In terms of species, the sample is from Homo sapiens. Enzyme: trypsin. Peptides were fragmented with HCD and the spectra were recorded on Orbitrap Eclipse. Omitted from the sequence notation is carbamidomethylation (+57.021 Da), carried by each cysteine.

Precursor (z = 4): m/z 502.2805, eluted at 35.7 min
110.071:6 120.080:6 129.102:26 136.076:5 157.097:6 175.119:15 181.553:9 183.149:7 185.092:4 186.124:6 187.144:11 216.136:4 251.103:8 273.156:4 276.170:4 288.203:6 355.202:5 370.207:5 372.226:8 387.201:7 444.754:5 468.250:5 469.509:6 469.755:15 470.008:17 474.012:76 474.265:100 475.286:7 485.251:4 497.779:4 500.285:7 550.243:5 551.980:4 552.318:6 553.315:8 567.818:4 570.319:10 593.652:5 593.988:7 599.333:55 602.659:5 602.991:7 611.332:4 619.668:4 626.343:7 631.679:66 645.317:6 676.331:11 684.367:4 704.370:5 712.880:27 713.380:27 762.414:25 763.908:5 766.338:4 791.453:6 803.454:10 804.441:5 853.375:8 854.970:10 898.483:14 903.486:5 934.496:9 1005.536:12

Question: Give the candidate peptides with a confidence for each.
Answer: LPSGKVGFSKAMSNKWIR
P(correct): 99%
Other candidates: none found

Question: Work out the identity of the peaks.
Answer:
120.08: F immonium
175.12: y1
183.15: a2
273.16: SGK internal
288.20: y2
355.20: b4
370.21: PSGK internal
372.23: SGKV internal
474.01: y17++++
474.27: y17++++ isotope
497.78: p-H2O++++
570.32: y15+++
599.33: y16+++
611.33: b17+++
631.68: y17+++
684.37: y11++
704.37: y12-NH3++
712.88: y12++
713.38: y12++ isotope
762.41: y13++
803.45: y6
854.97: y15++
898.48: y16++
934.50: y7
1005.54: y8